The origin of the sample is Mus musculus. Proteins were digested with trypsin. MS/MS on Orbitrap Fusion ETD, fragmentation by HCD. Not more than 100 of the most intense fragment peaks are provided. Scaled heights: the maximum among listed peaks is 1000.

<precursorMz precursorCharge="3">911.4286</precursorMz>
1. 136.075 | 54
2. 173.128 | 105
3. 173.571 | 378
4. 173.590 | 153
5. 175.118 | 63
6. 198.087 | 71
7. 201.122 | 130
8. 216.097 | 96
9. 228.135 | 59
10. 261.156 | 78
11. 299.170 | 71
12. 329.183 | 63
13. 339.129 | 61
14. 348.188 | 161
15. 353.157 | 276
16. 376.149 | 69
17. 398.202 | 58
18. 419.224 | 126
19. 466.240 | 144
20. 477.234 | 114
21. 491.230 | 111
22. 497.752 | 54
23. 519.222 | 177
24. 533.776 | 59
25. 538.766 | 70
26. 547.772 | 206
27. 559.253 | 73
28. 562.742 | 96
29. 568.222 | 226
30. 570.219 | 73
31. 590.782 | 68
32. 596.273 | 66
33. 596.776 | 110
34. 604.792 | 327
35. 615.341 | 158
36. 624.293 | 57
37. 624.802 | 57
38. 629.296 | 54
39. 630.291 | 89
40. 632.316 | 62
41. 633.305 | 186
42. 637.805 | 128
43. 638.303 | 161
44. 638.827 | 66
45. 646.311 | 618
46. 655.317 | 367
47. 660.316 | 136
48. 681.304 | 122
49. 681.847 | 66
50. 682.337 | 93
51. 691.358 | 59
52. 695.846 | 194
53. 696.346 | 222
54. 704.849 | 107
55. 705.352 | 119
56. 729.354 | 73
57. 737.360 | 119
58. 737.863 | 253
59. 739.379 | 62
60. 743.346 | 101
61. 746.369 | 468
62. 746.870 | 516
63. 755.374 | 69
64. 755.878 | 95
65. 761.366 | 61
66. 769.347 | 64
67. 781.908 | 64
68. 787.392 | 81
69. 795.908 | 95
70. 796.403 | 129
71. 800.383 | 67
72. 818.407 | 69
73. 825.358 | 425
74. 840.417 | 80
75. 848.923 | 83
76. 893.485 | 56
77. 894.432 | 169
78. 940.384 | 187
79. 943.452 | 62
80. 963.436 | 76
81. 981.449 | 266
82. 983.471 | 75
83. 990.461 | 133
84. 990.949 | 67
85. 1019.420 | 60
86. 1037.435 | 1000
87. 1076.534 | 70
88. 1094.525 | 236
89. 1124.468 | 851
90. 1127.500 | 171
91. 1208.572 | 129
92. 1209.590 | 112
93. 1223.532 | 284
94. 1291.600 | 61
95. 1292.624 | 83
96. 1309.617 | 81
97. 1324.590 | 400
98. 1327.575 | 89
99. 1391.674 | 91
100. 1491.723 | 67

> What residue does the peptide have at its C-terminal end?
That is lysine (K).

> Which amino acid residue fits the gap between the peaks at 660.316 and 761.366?
The separation is 101.050, consistent with threonine (T) at residue mass 101.048.

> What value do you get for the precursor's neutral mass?
It is 2731.264 Da, since (m/z − 1.00728) × 3 gives that value.

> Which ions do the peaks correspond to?
261.156 [y3] | 348.188 [y4] | 419.224 [y5] | 568.222 [y6] | 681.304 [y7] | 825.358 [y9] | 940.384 [y10] | 1037.435 [y11] | 519.222 [y11²⁺] | 1124.468 [y12] | 562.742 [y12²⁺] | 1223.532 [y13] | 1324.590 [y14] | 216.097 [b2] | 353.157 [b3] | 466.240 [b4] | 660.316 [b6] | 761.366 [b7] | 981.449 [b9] | 491.230 [b9²⁺] | 1094.525 [b10] | 547.772 [b10²⁺] | 1208.572 [b11] | 604.792 [b11²⁺] | 1309.617 [b12] | 655.317 [b12²⁺] | 704.849 [b13²⁺] | 755.374 [b14²⁺] | 1019.420 [y11-H2O] | 198.087 [b2-H2O] | 800.383 [b8-H2O] | 963.436 [b9-H2O] | 1076.534 [b10-H2O] | 538.766 [b10-H2O²⁺] | 596.273 [b11-NH3²⁺] | 1291.600 [b12-H2O] | 646.311 [b12-H2O²⁺] | 1391.674 [b13-NH3] | 695.846 [b13-H2O²⁺] | 696.346 [b13-NH3²⁺] | 1491.723 [b14-H2O] | 746.369 [b14-H2O²⁺] | 746.870 [b14-NH3²⁺] | 795.908 [b15-H2O²⁺] | 796.403 [b15-NH3²⁺] | 173.128 [int. TV-CO] | 201.122 [int. TV] | 228.135 [int. LN] | 329.183 [int. LNT] | 136.075 [Y immonium] | 705.352 [b13²⁺ isotope] | 755.878 [b14²⁺ isotope]

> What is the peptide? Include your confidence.
1) TNHIGHTGYLNTVTVSPDGSLC[Methylthio]ASGGK, very strong

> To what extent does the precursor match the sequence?
Compared with the calculated m/z (911.4304), the error amounts to -2.0 ppm.

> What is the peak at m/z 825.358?
The ion observed at m/z 825.358 is y9. It represents the last 9 residues (GSLCASGGK), charge 1+.